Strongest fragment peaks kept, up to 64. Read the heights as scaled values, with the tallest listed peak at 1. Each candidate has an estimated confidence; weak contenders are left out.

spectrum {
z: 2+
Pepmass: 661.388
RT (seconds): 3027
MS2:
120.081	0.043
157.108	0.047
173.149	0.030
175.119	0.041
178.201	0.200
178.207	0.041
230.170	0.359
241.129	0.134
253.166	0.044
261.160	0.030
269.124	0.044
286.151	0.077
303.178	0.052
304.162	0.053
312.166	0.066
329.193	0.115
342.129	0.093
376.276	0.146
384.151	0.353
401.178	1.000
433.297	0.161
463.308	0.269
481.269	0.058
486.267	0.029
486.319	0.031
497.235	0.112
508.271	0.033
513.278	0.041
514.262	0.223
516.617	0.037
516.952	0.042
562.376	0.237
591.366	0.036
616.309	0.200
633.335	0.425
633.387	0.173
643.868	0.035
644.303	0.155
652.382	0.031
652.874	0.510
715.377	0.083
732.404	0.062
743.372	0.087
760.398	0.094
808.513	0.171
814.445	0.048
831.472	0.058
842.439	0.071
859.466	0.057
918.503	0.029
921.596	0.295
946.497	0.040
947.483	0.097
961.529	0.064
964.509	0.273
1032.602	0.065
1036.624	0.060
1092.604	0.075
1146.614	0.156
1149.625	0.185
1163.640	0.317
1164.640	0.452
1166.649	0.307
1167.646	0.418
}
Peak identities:
ion	m/z
y1 +K[+229.1629]	376.276
y2 +S	463.308
y3 +V	562.376
y5 +FV	808.513
y6 +L	921.596
y7 +D	1036.624
b2 +RE	286.151
b3 +D	401.178
b4 +L	514.262
b6 +FV	760.398
b7 +V	859.466
b8 +S	946.497
b2-NH3	269.124
b3-NH3	384.151
b4-NH3	497.235
b5-NH3	644.303
b6-NH3	743.372
b7-NH3	842.439
a4	486.267
a6	732.404
a7	831.472
a8	918.503
prec-H2O^2	652.382
prec-NH3^2	652.874
internal LF	261.160
immonium F	120.081
cleaved tag	230.170
Plausible peptides: {"REDLFVVSK[+229.1629]": "99%"}
Calculated mass: 1320.7604 Da
Matched intensity: 50%
Cleavages seen: 6 of 8
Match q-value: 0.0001
From protein: 1,5-anhydro-D-fructose reductase (Akr1e2, Q9DCT1)
Protein positions: 61-69
Neutral mass: 1320.761 Da
Stretches of unproven order: R1-E2, F5-V6

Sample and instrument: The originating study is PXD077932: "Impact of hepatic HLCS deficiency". The sample was taken from Mus musculus. Peptides were generated by digestion with trypsin. Instrument: Orbitrap Fusion Lumos, HCD.